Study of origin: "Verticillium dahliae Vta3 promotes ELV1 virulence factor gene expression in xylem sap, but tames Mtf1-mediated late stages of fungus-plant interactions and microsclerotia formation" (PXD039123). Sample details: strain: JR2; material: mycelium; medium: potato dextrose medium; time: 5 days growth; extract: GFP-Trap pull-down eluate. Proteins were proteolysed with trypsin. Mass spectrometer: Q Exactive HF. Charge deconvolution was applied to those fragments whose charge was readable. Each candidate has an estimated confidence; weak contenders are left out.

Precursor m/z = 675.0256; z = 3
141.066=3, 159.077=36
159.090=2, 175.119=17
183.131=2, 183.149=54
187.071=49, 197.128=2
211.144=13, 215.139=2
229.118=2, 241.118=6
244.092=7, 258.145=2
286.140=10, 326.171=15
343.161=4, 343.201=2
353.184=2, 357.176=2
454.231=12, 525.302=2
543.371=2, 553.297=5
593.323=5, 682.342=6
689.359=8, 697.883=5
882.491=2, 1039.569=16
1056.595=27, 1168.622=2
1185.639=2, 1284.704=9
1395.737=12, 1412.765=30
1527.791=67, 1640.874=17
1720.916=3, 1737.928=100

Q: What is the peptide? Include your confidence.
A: DAVPIDQVEPWTEIVRR
Match probability: 99%

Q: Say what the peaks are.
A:
159.077: a2+
159.090: imm. W
175.119: y1+
183.149: internal-PI-CO
187.071: b2+
197.128: internal-VP
211.144: internal-PI
229.118: internal-ID
244.092: internal-DQ
258.145: a3+
286.140: b3+
326.171: internal-PID
343.161: internal-DQV
357.176: internal-IDQ
454.231: internal-PIDQ
543.371: y4+
553.297: internal-PIDQV
593.323: y9++
682.342: internal-PIDQVE
697.883: y11-H2O++
1039.569: y8-NH3+
1056.595: y8+
1168.622: y9-NH3+
1185.639: y9+
1284.704: y10+
1395.737: y11-NH3+
1412.765: y11+
1527.791: y12+
1640.874: y13+
1720.916: y14-NH3+
1737.928: y14+

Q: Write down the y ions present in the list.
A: y1, y4, y8, y9, y10, y11, y12, y13 and y14.

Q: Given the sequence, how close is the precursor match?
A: Theory gives m/z 675.0251; the error is then +0.8 ppm.

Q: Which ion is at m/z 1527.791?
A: For m/z 1527.791, the assignment is y12+: the last 12 residues (DQVEPWTEIVRR), charge 1+.